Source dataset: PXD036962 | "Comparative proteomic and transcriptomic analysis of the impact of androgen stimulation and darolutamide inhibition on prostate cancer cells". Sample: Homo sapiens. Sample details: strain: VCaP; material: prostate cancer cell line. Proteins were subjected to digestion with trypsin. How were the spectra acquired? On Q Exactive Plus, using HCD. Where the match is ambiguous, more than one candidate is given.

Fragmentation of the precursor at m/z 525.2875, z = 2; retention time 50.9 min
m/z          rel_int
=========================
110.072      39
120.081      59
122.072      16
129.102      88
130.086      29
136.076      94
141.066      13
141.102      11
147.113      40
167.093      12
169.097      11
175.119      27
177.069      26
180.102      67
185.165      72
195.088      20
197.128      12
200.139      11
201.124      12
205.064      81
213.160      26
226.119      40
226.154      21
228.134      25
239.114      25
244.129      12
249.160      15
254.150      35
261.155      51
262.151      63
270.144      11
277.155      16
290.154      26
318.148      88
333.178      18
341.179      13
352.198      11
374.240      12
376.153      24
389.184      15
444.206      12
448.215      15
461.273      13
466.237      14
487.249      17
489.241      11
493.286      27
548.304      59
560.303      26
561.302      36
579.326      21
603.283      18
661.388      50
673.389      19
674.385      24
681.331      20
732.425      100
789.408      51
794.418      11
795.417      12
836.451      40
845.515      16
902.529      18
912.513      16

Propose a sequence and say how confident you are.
{"M[+15.9949]GLALSSLNK": 0.99}

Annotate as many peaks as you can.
{"732.425": "y7", "318.148": "b3", "129.102": "y1-H2O", "205.064": "b2", "548.304": "y5", "261.155": "y2", "661.388": "y6", "147.113": "y1", "254.150": "b3-CH4SO", "130.086": "y1-NH3", "493.286": "precursor-CH4SO²⁺", "177.069": "a2", "290.154": "a3", "902.529": "y9", "845.515": "y8", "389.184": "b4", "461.273": "y4", "141.066": "b2-CH4SO", "244.129": "y2-NH3", "374.240": "y3"}
Probably mixed in: VLYLVQGEK (2+), giving b2 213.160, y3 333.178, y5 560.303, y6 673.389, y7 836.451